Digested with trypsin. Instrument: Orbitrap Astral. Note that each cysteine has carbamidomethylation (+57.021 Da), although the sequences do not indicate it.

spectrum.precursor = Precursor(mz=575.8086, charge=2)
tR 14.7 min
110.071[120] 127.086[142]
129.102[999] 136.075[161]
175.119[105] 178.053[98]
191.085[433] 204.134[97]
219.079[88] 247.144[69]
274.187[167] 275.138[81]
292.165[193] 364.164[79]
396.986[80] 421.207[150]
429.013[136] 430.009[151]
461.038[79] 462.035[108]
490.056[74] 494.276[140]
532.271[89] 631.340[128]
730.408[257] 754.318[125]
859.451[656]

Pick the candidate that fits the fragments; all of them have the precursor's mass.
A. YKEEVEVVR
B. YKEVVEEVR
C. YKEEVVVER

Answer: B, YKEVVEEVR. b and y ions matched to peaks: 7 for A, 9 for B and 6 for C.

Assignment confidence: 0.99
Matched peaks:
immonium Y 136.08
y1 175.12
y2 274.19
b2-NH3 275.14
b2 292.17
b3 421.21
y8^2+ 494.28
y4 532.27
y5 631.34
y6 730.41
y7 859.45